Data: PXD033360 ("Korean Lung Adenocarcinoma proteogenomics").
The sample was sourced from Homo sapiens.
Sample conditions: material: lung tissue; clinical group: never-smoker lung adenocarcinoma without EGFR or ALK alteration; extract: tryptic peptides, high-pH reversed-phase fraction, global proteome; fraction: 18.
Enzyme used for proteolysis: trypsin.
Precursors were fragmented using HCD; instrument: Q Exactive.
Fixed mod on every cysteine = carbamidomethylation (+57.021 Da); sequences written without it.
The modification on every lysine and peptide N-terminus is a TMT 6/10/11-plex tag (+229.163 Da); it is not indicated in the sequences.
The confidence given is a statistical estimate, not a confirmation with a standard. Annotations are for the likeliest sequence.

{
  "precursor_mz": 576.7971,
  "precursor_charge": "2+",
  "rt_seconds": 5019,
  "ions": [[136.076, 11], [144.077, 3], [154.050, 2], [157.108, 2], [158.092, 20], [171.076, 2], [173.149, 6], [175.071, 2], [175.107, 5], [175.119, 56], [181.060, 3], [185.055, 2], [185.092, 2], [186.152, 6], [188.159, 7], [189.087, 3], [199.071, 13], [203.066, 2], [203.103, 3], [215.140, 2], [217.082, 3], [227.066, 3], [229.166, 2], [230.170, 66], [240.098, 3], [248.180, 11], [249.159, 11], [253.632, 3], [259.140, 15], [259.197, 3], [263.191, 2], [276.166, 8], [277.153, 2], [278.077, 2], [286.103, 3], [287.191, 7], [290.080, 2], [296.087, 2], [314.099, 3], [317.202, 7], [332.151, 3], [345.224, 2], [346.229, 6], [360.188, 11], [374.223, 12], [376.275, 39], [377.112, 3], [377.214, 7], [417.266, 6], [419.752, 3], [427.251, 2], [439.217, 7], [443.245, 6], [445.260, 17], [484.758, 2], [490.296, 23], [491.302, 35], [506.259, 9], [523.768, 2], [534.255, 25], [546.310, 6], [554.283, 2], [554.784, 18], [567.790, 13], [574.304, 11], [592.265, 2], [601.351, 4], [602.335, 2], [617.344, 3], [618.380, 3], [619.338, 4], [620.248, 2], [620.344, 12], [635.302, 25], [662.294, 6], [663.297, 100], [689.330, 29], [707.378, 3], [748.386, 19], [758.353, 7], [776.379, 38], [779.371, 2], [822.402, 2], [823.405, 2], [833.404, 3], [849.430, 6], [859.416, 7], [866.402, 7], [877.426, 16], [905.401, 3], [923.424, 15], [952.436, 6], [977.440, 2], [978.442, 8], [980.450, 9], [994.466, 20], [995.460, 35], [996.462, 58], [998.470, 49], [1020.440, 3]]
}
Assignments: 157.108: y1-H2O, 158.092: y1-NH3, 175.119: y1, 230.170: intact tag, 259.140: y2-NH3, 259.197: a1, 276.166: y2, 287.191: b1, 346.229: a2, 360.188: y3-NH3, 374.223: b2, 377.112: int(SCE), 377.214: y3, 490.296: y4, 506.259: a3, 534.255: b3, 567.790: precursor-H2O²⁺, 619.338: y5, 635.302: a4, 663.297: b4, 748.386: a5, 776.379: b5, 779.371: y6, 849.430: a6, 859.416: b6-H2O, 866.402: y7, 877.426: b6
Best candidate: GSCEITTR
Confidence in the match: confident
Other contenders: none
Modifications: only the fixed ones | Theoretical neutral mass: 1151.5808 Da | Precursor mass error: -1.0 ppm | Explained intensity: 47% | Bond coverage: 7 of 7 | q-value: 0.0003 | From protein: Inactive rhomboid protein 2 (RHBDF2, Q6PJF5) | Position in protein: 606-613 | Species: Homo sapiens | Observed mass: 1151.580 Da | Residues whose order the peaks leave open: none